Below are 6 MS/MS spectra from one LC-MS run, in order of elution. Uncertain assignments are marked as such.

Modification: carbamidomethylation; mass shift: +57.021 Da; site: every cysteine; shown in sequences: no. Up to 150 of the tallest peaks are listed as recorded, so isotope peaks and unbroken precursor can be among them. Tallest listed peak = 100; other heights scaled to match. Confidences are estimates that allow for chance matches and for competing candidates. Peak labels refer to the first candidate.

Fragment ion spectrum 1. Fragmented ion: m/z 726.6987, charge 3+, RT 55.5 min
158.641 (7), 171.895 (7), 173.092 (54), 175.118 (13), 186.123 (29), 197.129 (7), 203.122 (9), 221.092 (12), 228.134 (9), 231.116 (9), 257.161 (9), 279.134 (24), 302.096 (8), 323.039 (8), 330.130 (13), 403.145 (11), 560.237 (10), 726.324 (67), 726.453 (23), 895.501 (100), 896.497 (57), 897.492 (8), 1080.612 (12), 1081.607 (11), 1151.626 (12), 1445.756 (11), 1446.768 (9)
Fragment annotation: no ion series assigned
Possible peptides: not identified
Observed mass: 2177.074 Da

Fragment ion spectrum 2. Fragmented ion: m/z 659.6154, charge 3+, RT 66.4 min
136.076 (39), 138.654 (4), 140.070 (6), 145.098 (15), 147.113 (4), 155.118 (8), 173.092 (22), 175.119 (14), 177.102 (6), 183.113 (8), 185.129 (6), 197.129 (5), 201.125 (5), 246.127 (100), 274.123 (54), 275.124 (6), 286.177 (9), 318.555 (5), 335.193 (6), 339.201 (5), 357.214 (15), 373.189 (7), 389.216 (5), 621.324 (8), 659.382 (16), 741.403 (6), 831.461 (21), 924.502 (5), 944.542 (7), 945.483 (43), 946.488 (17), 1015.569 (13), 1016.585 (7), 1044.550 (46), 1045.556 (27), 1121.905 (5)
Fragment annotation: no ion series assigned
Possible peptides: not identified
Observed mass: 1975.824 Da

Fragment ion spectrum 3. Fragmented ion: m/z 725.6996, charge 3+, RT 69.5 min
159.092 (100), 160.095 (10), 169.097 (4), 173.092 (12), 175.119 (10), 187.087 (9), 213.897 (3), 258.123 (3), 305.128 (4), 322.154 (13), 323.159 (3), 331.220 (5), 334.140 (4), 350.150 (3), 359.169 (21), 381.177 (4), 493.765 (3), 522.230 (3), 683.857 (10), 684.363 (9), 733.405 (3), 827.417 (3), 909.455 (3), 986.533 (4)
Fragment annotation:
159.092 → immonium W
160.095 → immonium W 13C
169.097 → int(PA)
173.092 → b(2)
175.119 → y(1)
258.123 → int(AW)
322.154 → int(WY-CO)
323.159 → int(WY-CO) 13C
331.220 → y(2)
350.150 → int(WY)
359.169 → b(3)
381.177 → int(PAPD)
493.765 → y(9)++
522.230 → b(4)
683.857 → y(13)++
684.363 → y(13)++ 13C
827.417 → y(16)++
986.533 → y(9)
Possible peptides:
1) TAWYTSVPAPDGVAAEVERR (confidence 65%)
2) TAWYTSVPAPDGVAAEIDRR (confidence 25%)
Observed mass: 2174.077 Da

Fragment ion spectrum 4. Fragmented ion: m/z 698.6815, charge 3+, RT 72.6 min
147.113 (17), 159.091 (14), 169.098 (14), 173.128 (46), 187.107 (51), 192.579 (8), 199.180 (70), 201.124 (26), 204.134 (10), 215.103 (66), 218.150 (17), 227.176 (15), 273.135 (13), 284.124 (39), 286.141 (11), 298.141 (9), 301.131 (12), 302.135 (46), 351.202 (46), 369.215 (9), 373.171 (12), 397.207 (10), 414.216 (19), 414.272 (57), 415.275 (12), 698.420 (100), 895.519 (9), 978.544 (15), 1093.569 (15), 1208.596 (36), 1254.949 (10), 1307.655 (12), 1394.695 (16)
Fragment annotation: no ion series assigned
Possible peptides: none found
Observed mass: 2093.023 Da

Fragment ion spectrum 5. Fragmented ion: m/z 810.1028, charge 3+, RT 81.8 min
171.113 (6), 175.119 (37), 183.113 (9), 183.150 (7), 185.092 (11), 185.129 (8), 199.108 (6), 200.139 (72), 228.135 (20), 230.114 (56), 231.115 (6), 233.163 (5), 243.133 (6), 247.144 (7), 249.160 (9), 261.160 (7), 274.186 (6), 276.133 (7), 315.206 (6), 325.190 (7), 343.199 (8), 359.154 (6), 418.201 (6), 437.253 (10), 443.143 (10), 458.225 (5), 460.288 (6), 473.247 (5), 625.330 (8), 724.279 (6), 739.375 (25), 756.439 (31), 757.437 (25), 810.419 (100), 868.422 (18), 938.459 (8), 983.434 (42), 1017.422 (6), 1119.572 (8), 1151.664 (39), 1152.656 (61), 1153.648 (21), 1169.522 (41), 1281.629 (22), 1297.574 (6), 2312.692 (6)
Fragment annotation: no ion series assigned
Possible peptides: not identified
Observed mass: 2427.287 Da

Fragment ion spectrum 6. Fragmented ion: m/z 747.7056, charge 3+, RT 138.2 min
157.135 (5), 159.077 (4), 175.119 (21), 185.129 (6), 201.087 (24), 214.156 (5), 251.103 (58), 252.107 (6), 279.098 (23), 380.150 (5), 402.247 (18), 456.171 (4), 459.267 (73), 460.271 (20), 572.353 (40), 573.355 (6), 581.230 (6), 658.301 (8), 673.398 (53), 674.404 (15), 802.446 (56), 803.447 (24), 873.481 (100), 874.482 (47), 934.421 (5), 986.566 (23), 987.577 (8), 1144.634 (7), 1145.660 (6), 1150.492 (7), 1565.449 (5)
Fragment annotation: no ion series assigned
Possible peptides: unknown
Observed mass: 2240.095 Da

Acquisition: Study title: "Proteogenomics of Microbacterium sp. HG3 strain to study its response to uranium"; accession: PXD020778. Derived from Microbacterium sp. The protease here was trypsin. The measurements were made on Q Exactive HF.